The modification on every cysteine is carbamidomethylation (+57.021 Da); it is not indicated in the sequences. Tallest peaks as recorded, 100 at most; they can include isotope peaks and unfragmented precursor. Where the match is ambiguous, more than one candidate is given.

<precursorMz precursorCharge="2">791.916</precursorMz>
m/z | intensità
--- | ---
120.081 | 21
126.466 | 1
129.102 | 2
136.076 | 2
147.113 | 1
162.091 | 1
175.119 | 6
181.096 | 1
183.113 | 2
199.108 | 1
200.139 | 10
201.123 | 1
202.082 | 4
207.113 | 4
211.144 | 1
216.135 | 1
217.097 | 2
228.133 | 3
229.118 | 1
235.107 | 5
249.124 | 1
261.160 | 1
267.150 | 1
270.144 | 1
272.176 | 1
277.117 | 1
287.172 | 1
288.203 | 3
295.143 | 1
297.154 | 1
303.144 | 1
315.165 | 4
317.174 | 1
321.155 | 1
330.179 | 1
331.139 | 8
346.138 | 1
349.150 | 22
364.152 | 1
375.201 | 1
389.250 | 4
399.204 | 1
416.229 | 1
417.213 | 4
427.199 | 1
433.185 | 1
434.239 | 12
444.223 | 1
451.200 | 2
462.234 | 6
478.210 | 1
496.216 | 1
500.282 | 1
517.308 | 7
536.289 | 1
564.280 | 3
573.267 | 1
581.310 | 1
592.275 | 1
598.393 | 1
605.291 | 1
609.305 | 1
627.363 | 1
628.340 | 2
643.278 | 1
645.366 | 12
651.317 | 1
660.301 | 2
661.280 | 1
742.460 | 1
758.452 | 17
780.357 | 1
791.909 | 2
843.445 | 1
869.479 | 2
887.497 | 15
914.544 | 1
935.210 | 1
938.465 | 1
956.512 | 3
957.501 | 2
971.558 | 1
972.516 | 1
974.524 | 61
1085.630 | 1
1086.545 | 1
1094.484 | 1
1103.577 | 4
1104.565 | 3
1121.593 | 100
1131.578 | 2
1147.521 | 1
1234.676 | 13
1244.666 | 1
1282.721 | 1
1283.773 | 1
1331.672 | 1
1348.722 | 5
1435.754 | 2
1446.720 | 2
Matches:
1. FSNIFSELQQTLR (99%)
Calculated monoisotopic mass: 1581.8151 Da; Cleavages seen: 12 of 12; Source protein: Phospho-2-dehydro-3-deoxyheptonate aldolase (SMACR_04834, A0A8S8ZV66); Taxon: Sordaria macrospora; Observed mass: 1581.817 Da
Fragment annotation:
175.119: y1
288.203: y2
389.250: y3
517.308: y4
645.366: y5
758.452: y6
887.497: y7
974.524: y8
1121.593: y9
1234.676: y10
1348.722: y11
1435.754: y12
235.107: b2
349.150: b3
462.234: b4
609.305: b5
938.465: b8
500.282: y4-NH3
628.340: y5-NH3
869.479: y7-H2O
956.512: y8-H2O
957.501: y8-NH3
1103.577: y9-H2O
1104.565: y9-NH3
217.097: b2-H2O
331.139: b3-H2O
444.223: b4-H2O
592.275: b5-NH3
207.113: a2
321.155: a3
434.239: a4
581.310: a5
791.909: precursor(2+)
200.139: NI-CO internal
202.082: SN internal
228.133: NI internal
261.160: IF internal
297.154: SNI-H2O internal
315.165: SNI internal
346.138: FSE-H2O internal
364.152: FSE internal
375.201: NIF internal
120.081: imm. F

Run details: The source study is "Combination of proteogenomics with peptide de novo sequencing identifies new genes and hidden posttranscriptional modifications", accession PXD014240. Taxonomy: Sordaria macrospora. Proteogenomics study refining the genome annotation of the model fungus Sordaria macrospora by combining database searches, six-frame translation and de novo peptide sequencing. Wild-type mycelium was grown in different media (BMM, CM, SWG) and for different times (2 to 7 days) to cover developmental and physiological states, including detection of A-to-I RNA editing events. Sample details: strain: R19027 (wild type); genotype: wild type; genome: PRJNA391581; material: mycelium; time: 7 days; medium: BMM liquid medium; method: trypsin digestion, pH 8. The protein sample was treated with trypsin for digestion.